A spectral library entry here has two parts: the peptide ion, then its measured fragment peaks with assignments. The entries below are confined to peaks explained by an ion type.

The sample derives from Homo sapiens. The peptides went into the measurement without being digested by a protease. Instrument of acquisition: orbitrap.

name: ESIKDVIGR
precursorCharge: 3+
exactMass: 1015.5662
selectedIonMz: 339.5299
MZ: [687.414, 672.352, 654.347, 559.319, 555.278, 444.294, 440.253, 400.753, 357.215, 345.225, 343.198, 335.698, 328.198, 280.167, 244.130, 242.187, 232.141, 215.115, 199.071, 175.119, 158.093, 112.087, 102.056, 88.040, 86.097, 84.081, 84.045, 72.080]
rel_int: [13, 1, 23, 18, 66, 8, 5, 1, 1, 76, 5, 3, 3, 1, 4, 3, 96, 13, 3, 16, 7, 1, 6, 5, 100, 19, 6, 42]
ann: ["y6", "b6", "b6-H2O", "y5", "b5-H2O", "y4", "b4-H2O", "y7++", "internal IKD", "y3", "internal KDV", "y6-NH3++", "y3-NH3", "y5++", "internal KD", "internal IK", "y2", "y2-NH3", "b2-H2O", "y1", "y1-NH3", "immonium R-NH3", "a1", "immonium D", "immonium L/I", "immonium K-NH3", "immonium E-H2O", "immonium V"]
Posterior probability: 99%

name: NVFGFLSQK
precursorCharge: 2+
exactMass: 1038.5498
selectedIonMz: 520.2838
MZ: [826.446, 809.421, 808.439, 679.380, 622.358, 475.291, 405.210, 362.204, 361.186, 352.165, 275.170, 258.145, 257.161, 216.098, 214.119, 205.098, 186.124, 147.113, 129.103, 120.081, 101.072, 87.056, 86.097, 72.082]
rel_int: [72, 2, 2, 31, 7, 6, 1, 17, 3, 9, 4, 5, 3, 2, 26, 3, 100, 4, 5, 19, 2, 3, 22, 21]
ann: ["y7", "y7-NH3", "y7-H2O", "y6", "y5", "y4", "y7-NH3++", "y3", "b3", "internal FGF", "y2", "y2-NH3", "y2-H2O", "internal SQ", "b2", "internal FG", "a2", "y1", "y1-H2O", "immonium F", "immonium Q", "a1", "immonium L/I", "immonium V"]
Posterior probability: 99%

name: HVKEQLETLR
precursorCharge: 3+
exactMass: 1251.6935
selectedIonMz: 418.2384
MZ: [999.561, 888.487, 631.378, 518.295, 508.790, 389.252, 288.203, 237.135, 209.140, 175.120, 158.092, 112.087, 110.072, 102.055, 101.072]
rel_int: [20, 6, 16, 33, 5, 20, 7, 35, 63, 48, 5, 7, 100, 14, 28]
ann: ["y8-NH3", "y7", "y5", "y4", "y8++", "y3", "y2", "b2", "a2", "y1", "y1-NH3", "immonium R-NH3", "immonium H", "immonium E", "immonium Q"]
Posterior probability: 99%

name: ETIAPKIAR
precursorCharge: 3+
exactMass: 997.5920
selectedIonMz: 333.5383
MZ: [655.425, 584.389, 487.336, 384.760, 359.241, 326.171, 246.157, 235.658, 226.156, 213.087, 185.129, 175.119, 169.098, 157.134, 141.102, 102.055, 86.097, 84.081, 84.045, 74.061, 70.065]
rel_int: [57, 100, 30, 4, 19, 2, 5, 4, 5, 2, 2, 3, 4, 3, 4, 3, 44, 1, 4, 3, 12]
ann: ["y6", "y5", "y4", "y7++", "y3", "b3-H2O", "y2", "y4-NH3++", "internal PK", "b2-H2O", "internal IA", "y1", "internal AP", "internal IA-CO", "internal AP-CO", "a1", "immonium L/I", "immonium K-NH3", "immonium E-H2O", "immonium T", "immonium P"]
Posterior probability: 99%

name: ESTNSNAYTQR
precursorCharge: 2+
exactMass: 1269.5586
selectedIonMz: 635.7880
MZ: [1054.486, 1037.468, 953.442, 936.418, 839.401, 752.368, 735.342, 686.272, 638.326, 567.289, 550.263, 549.277, 518.747, 501.195, 414.161, 404.226, 387.199, 303.178, 303.131, 300.121, 286.151, 217.083, 216.098, 202.083, 199.072, 198.087, 189.087, 175.119, 158.093, 102.056]
rel_int: [29, 9, 60, 19, 100, 86, 6, 13, 77, 85, 3, 4, 8, 13, 7, 65, 5, 17, 4, 9, 6, 9, 18, 9, 21, 6, 15, 30, 3, 12]
ann: ["y9", "y9-NH3", "y8", "y8-NH3", "y7", "y6", "y6-NH3", "b7-H2O", "y5", "y4", "y4-NH3", "y4-H2O", "y9-H2O++", "b5-H2O", "b4-H2O", "y3", "y3-NH3", "y2", "internal STN", "b3-H2O", "y2-NH3", "b2", "internal TN", "internal NS", "b2-H2O", "internal TN-H2O", "a2", "y1", "y1-NH3", "a1"]
Posterior probability: 99%

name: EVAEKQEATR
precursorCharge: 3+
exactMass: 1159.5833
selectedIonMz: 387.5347
MZ: [932.482, 915.461, 843.429, 732.402, 604.306, 587.278, 586.292, 476.247, 431.226, 358.193, 347.205, 276.166, 229.118, 211.107, 201.123, 175.119, 112.088, 102.056, 101.072, 84.082, 84.045]
rel_int: [92, 45, 48, 100, 79, 30, 11, 53, 14, 12, 35, 14, 36, 14, 74, 51, 9, 65, 9, 70, 51]
ann: ["y8", "y8-NH3", "y7-H2O", "y6", "y5", "y5-NH3", "y5-H2O", "y4", "y7++", "y6-NH3++", "y3", "y2", "b2", "b2-H2O", "a2", "y1", "immonium R-NH3", "a1", "immonium Q", "immonium K-NH3", "immonium E-H2O"]
Posterior probability: 99%